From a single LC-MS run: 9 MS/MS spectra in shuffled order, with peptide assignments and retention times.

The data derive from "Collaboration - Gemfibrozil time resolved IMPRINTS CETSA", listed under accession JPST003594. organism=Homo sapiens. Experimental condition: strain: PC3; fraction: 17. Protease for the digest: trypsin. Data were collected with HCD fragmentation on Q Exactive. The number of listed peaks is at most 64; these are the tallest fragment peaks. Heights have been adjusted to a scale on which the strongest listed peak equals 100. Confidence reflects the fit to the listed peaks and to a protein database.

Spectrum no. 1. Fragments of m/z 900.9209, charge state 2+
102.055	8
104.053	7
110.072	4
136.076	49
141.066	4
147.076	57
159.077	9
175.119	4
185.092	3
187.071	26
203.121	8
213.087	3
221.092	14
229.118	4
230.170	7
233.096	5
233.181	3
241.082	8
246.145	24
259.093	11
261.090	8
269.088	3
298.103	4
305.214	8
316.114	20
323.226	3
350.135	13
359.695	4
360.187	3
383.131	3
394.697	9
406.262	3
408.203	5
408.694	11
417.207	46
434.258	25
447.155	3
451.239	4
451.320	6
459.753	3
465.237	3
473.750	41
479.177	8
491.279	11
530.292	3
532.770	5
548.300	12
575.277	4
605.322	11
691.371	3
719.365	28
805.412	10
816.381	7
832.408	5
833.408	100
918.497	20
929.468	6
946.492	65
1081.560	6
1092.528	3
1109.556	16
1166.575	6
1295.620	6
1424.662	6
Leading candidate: [TMTpro]-EGGGNNLYGEEMVQ
Certainty: high, 99%
Marked peaks:
m/z 102.055: immonium E
m/z 104.053: immonium M
m/z 136.076: immonium Y
m/z 147.076: y1
m/z 159.077: internal-GE-CO
m/z 187.071: internal-GE
m/z 221.092: internal-YG
m/z 229.118: y2-NH3
m/z 233.096: internal-EM-CO
m/z 241.082: internal-EE-H2O
m/z 246.145: y2
m/z 259.093: internal-EE
m/z 261.090: internal-EM
m/z 298.103: internal-GEE-H2O
m/z 305.214: tag ion
m/z 316.114: internal-GEE
m/z 350.135: internal-YGE
m/z 406.262: a1
m/z 434.258: b1
m/z 447.155: internal-GEEM
m/z 479.177: internal-YGEE
m/z 491.279: b2
m/z 530.292: b3-H2O
m/z 548.300: b3
m/z 605.322: b4
m/z 691.371: a5
m/z 719.365: b5
m/z 805.412: a6
m/z 816.381: b6-NH3
m/z 833.408: b6
m/z 918.497: a7
m/z 929.468: b7-NH3
m/z 946.492: b7
m/z 1081.560: a8
m/z 1092.528: b8-NH3
m/z 1109.556: b8
m/z 1166.575: b9
m/z 1295.620: b10
m/z 1424.662: b11
Elution time: 51.7 minutes

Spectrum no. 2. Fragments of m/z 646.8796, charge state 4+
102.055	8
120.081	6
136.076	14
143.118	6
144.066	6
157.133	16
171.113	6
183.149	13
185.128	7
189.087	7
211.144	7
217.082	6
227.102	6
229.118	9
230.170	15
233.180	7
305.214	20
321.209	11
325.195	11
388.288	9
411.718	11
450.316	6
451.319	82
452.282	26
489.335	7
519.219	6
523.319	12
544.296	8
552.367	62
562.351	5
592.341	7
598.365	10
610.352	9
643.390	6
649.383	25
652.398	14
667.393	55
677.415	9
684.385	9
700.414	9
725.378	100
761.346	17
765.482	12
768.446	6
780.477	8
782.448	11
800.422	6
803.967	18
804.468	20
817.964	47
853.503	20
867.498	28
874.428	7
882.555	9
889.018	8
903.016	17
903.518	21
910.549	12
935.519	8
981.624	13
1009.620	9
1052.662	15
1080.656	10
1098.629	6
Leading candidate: [TMTpro]-FASDPILYRPVAVALDTK[TMTpro]
Certainty: high, 99%
Marked peaks:
m/z 120.081: immonium F
m/z 136.076: immonium Y
m/z 143.118: internal-VA-CO
m/z 157.133: internal-AL-CO
m/z 171.113: internal-VA
m/z 183.149: internal-PI-CO
m/z 185.128: internal-AL
m/z 189.087: internal-DT-CO
m/z 211.144: internal-PI
m/z 217.082: internal-DT
m/z 229.118: internal-LD
m/z 305.214: tag ion
m/z 325.195: y3-H2O²⁺
m/z 451.319: y1
m/z 452.282: b1
m/z 523.319: b2
m/z 552.367: y2
m/z 592.341: b3-H2O
m/z 610.352: b3
m/z 643.390: internal-PILYR
m/z 649.383: y3-H2O
m/z 667.393: y3
m/z 684.385: b9²⁺
m/z 725.378: b4
m/z 780.477: y4
m/z 782.448: b11²⁺
m/z 817.964: b12²⁺
m/z 867.498: b13²⁺
m/z 903.016: b14²⁺
m/z 903.518: b14²⁺ M+1
m/z 935.519: b6
Elution time: 64.4 minutes

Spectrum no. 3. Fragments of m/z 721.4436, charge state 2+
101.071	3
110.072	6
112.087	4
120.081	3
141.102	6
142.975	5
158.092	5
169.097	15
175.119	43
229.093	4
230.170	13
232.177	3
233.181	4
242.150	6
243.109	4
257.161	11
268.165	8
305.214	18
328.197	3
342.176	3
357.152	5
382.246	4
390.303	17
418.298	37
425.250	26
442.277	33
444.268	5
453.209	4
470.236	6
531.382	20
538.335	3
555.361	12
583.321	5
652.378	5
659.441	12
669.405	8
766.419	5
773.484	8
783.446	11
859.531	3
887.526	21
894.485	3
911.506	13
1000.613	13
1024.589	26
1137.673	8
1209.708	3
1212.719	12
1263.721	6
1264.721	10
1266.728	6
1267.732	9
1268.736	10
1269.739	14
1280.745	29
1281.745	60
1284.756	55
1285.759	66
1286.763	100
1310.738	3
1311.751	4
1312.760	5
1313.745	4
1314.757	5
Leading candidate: [TMTpro]-LLQNNLPAVR
Certainty: high, 99%
Marked peaks:
m/z 101.071: immonium Q
m/z 112.087: immonium R-NH3
m/z 158.092: y1-NH3
m/z 175.119: y1
m/z 257.161: y2-NH3
m/z 268.165: internal-PAV
m/z 305.214: tag ion
m/z 328.197: y3-NH3
m/z 342.176: internal-NNL
m/z 357.152: internal-QNN
m/z 390.303: a1
m/z 418.298: b1
m/z 425.250: y4-NH3
m/z 442.277: y4
m/z 470.236: internal-LQNN
m/z 531.382: b2
m/z 538.335: y5-NH3
m/z 555.361: y5
m/z 652.378: y6-NH3
m/z 659.441: b3
m/z 669.405: y6
m/z 766.419: y7-NH3
m/z 773.484: b4
m/z 783.446: y7
m/z 859.531: a5
m/z 887.526: b5
m/z 894.485: y8-NH3
m/z 911.506: y8
m/z 1000.613: b6
m/z 1024.589: y9
Elution time: 51.1 minutes

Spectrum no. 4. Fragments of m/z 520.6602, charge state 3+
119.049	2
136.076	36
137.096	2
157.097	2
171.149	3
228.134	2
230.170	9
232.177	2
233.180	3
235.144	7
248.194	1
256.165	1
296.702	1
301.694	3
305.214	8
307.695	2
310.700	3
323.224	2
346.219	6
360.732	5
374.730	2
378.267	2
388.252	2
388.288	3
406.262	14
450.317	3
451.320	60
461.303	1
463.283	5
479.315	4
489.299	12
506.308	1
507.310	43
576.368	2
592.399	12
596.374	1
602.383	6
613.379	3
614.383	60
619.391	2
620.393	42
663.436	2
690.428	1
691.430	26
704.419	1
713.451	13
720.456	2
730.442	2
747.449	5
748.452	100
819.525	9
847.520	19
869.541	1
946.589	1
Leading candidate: [TMTpro]-TTIAGVVYK[TMTpro]
Certainty: high, 99%
Marked peaks:
m/z 136.076: immonium Y
m/z 157.097: internal-GV
m/z 228.134: internal-AGV
m/z 256.165: internal-GVV
m/z 305.214: tag ion
m/z 307.695: y2²⁺
m/z 378.267: a1
m/z 406.262: b1
m/z 451.320: y1
m/z 479.315: a2
m/z 489.299: b2-H2O
m/z 507.310: b2
m/z 592.399: a3
m/z 596.374: y2-H2O
m/z 602.383: b3-H2O
m/z 614.383: y2
m/z 620.393: b3
m/z 663.436: a4
m/z 691.430: b4
m/z 713.451: y3
m/z 720.456: a5
m/z 730.442: b5-H2O
m/z 748.452: b5
m/z 819.525: a6
m/z 847.520: b6
m/z 869.541: y5
m/z 946.589: b7
Elution time: 50.3 minutes

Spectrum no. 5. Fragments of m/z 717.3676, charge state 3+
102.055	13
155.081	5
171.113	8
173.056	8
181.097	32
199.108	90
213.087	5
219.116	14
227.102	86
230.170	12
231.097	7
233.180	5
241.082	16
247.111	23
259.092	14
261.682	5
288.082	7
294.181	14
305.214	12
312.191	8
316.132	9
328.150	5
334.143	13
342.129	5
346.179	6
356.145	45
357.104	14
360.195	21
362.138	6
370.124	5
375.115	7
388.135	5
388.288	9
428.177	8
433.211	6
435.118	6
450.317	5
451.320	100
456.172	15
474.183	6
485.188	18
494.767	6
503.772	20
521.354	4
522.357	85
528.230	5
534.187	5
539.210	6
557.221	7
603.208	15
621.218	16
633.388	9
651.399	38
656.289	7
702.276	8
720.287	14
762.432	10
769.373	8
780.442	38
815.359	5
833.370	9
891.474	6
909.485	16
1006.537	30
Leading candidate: DGDSVM[Oxidation]VLPTIPEEEAK[TMTpro]
Certainty: high, 99%
Marked peaks:
m/z 102.055: immonium E
m/z 171.113: internal-PT-CO
m/z 173.056: b2
m/z 181.097: internal-PT-H2O
m/z 199.108: internal-PT
m/z 219.116: internal-VM[Oxidation]-CO
m/z 227.102: internal-PE
m/z 231.097: internal-EE-CO
m/z 241.082: internal-EE-H2O
m/z 247.111: internal-VM[Oxidation]
m/z 259.092: internal-EE
m/z 261.682: y2²⁺
m/z 288.082: b3
m/z 294.181: internal-LPT-H2O
m/z 305.214: tag ion
m/z 312.191: internal-LPT
m/z 316.132: internal-SVM[Oxidation]-H2O
m/z 334.143: internal-SVM[Oxidation]
m/z 346.179: internal-VM[Oxidation]V
m/z 356.145: internal-PEE
m/z 357.104: b4-H2O
m/z 360.195: internal-M[Oxidation]VL
m/z 370.124: internal-EEE-H2O
m/z 375.115: b4
m/z 388.135: internal-EEE
m/z 433.211: internal-SVM[Oxidation]V
m/z 451.320: y1
m/z 456.172: b5-H2O
m/z 474.183: b5
m/z 485.188: internal-PEEE
m/z 494.767: y6-H2O²⁺
m/z 503.772: y6²⁺
m/z 522.357: y2
m/z 557.221: b6-CH4SO
m/z 603.208: b6-H2O
m/z 621.218: b6
m/z 633.388: y3-H2O
m/z 651.399: y3
m/z 656.289: b7-CH4SO
m/z 702.276: b7-H2O
m/z 720.287: b7
m/z 762.432: y4-H2O
m/z 769.373: b8-CH4SO
m/z 780.442: y4
m/z 815.359: b8-H2O
m/z 833.370: b8
m/z 891.474: y5-H2O
m/z 909.485: y5
m/z 1006.537: y6
Elution time: 58.8 minutes

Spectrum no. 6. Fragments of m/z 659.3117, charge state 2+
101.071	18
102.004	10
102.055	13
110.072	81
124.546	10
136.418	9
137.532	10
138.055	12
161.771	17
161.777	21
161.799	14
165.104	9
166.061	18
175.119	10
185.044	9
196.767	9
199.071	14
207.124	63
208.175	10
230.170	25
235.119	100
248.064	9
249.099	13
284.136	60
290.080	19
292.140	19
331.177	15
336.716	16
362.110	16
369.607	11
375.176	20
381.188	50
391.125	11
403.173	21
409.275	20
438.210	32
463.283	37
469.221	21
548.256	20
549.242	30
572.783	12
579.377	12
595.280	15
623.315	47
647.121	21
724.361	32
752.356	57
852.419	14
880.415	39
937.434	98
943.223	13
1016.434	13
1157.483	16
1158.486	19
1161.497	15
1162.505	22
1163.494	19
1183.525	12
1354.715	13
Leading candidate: [TMTpro]-GTC[Carbamidomethyl]EQGPHQ
Certainty: high, 99%
Marked peaks:
m/z 101.071: immonium Q
m/z 102.055: immonium E
m/z 110.072: immonium H
m/z 284.136: y2
m/z 292.140: internal-GPH
m/z 381.188: y3
m/z 391.125: internal-TC[Carbamidomethyl]E
m/z 438.210: y4
m/z 463.283: b2
m/z 549.242: y5-NH3
m/z 623.315: b3
m/z 724.361: a4
m/z 752.356: b4
m/z 852.419: a5
m/z 880.415: b5
m/z 937.434: b6
Elution time: 20.1 minutes

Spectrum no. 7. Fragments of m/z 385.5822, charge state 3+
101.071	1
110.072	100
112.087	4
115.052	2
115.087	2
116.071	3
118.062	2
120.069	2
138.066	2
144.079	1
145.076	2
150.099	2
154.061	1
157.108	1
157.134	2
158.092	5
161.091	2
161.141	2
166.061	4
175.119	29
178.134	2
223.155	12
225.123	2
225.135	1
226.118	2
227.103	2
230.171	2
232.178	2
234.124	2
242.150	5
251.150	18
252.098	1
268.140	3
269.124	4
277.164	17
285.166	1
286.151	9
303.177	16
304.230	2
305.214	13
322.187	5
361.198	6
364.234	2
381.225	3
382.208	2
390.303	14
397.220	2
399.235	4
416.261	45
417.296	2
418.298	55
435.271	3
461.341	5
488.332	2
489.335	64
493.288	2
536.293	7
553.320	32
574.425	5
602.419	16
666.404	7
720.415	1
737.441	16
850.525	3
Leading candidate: [TMTpro]-LAIHLQR
Certainty: high, 99%
Marked peaks:
m/z 101.071: immonium Q
m/z 110.072: immonium H
m/z 112.087: immonium R-NH3
m/z 157.108: y1-H2O
m/z 158.092: y1-NH3
m/z 175.119: y1
m/z 223.155: internal-IH-CO
m/z 242.150: internal-LQ
m/z 251.150: internal-IH
m/z 277.164: y4²⁺
m/z 285.166: y2-H2O
m/z 286.151: y2-NH3
m/z 303.177: y2
m/z 305.214: tag ion
m/z 322.187: internal-AIH
m/z 364.234: internal-IHL
m/z 390.303: a1
m/z 399.235: y3-NH3
m/z 416.261: y3
m/z 418.298: b1
m/z 435.271: internal-AIHL
m/z 461.341: a2
m/z 489.335: b2
m/z 536.293: y4-NH3
m/z 553.320: y4
m/z 574.425: a3
m/z 602.419: b3
m/z 666.404: y5
m/z 720.415: y6-NH3
m/z 737.441: y6
Elution time: 38.1 minutes

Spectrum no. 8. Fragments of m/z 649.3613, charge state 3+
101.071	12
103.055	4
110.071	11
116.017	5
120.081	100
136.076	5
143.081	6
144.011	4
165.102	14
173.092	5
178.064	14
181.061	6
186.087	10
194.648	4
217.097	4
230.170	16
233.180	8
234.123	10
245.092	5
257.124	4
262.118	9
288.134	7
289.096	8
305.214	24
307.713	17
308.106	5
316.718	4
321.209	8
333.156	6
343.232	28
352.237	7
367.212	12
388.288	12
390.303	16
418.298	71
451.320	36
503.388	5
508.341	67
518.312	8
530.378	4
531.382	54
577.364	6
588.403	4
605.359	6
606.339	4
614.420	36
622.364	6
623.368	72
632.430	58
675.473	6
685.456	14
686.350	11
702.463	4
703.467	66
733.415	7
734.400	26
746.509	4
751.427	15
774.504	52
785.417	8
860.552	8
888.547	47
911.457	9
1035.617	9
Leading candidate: [TMTpro]-LITAANFC[Carbamidomethyl]QN[Deamidated]GK[TMTpro]
Certainty: high, 99%
Marked peaks:
m/z 101.071: immonium Q
m/z 120.081: immonium F
m/z 143.081: internal-AA
m/z 173.092: internal-TA
m/z 186.087: internal-AN
m/z 234.123: internal-NF-CO
m/z 257.124: internal-AAN
m/z 262.118: internal-NF
m/z 289.096: internal-C[Carbamidomethyl]Q
m/z 305.214: tag ion
m/z 308.106: internal-FC[Carbamidomethyl]
m/z 333.156: internal-ANF
m/z 390.303: a1
m/z 418.298: b1
m/z 451.320: y1
m/z 503.388: a2
m/z 508.341: y2
m/z 531.382: b2
m/z 605.359: y3-H2O
m/z 606.339: y3-NH3
m/z 614.420: b3-H2O
m/z 623.368: y3
m/z 632.430: b3
m/z 675.473: a4
m/z 685.456: b4-H2O
m/z 703.467: b4
m/z 733.415: y4-H2O
m/z 734.400: y4-NH3
m/z 746.509: a5
m/z 751.427: y4
m/z 774.504: b5
m/z 860.552: a6
m/z 888.547: b6
m/z 911.457: y5
m/z 1035.617: b7
Elution time: 56.1 minutes

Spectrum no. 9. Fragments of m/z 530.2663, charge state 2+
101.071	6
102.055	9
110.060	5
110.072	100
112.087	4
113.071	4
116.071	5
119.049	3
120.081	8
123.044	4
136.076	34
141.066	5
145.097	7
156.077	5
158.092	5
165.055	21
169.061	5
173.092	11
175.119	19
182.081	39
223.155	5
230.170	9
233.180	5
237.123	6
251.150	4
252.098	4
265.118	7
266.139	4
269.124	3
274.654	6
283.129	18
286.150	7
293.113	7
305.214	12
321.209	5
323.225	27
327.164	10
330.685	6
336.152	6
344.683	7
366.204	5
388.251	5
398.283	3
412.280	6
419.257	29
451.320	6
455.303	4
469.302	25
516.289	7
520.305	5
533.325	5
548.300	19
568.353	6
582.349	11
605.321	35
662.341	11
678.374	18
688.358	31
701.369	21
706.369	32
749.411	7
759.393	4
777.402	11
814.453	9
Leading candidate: [TMTpro]-NEGTATY
Certainty: high, 99%
Marked peaks:
m/z 102.055: immonium E
m/z 136.076: immonium Y
m/z 182.081: y1
m/z 265.118: y2-H2O
m/z 283.129: y2
m/z 305.214: tag ion
m/z 336.152: y3-H2O
m/z 419.257: b1
m/z 520.305: a2
m/z 548.300: b2
m/z 605.321: b3
m/z 678.374: a4
m/z 688.358: b4-H2O
m/z 706.369: b4
m/z 749.411: a5
m/z 759.393: b5-H2O
m/z 777.402: b5
Elution time: 33.7 minutes